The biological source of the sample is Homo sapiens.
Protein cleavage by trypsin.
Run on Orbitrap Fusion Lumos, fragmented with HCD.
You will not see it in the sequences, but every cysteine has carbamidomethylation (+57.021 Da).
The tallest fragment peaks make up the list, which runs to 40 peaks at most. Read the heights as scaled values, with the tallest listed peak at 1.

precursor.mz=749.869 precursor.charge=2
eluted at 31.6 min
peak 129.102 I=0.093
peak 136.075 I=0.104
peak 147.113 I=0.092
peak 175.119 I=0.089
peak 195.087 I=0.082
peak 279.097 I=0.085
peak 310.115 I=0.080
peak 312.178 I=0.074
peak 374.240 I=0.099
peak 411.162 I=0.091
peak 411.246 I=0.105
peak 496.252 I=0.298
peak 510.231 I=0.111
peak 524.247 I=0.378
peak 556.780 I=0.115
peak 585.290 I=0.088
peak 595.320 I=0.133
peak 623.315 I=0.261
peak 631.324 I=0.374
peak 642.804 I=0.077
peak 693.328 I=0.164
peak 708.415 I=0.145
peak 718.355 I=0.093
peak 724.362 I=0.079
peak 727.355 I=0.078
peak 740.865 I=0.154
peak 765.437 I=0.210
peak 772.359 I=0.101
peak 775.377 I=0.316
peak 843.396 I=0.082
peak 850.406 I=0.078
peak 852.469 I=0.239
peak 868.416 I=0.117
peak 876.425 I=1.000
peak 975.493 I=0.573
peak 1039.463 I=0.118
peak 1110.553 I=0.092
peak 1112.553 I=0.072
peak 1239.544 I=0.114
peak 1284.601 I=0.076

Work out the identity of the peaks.
147.11 y1 +K; 374.24 y4 +GGI; 631.32 y6 +PC; 718.36 y7 +S; 775.38 y8 +G; 876.43 y9 +T; 975.49 y10 +V; 1112.55 y11 +H; 556.78 y11(2+); 585.29 y12(2+) +G; 1284.60 y13 +D; 642.80 y13(2+); 693.33 y14(2+) +T; 524.25 b5; 623.32 b6 +V; 724.36 b7 +T; 868.42 b9 +GS; 1239.54 b13; 129.10 y1-18; 850.41 b9-18; 496.25 a5; 595.32 a6; 740.87 parent-18(2+); 195.09 internal GH; 310.12 internal DGH; 411.16 internal TDGH

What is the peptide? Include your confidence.
ITDGHVTGSPCGGIK (prob. 99%)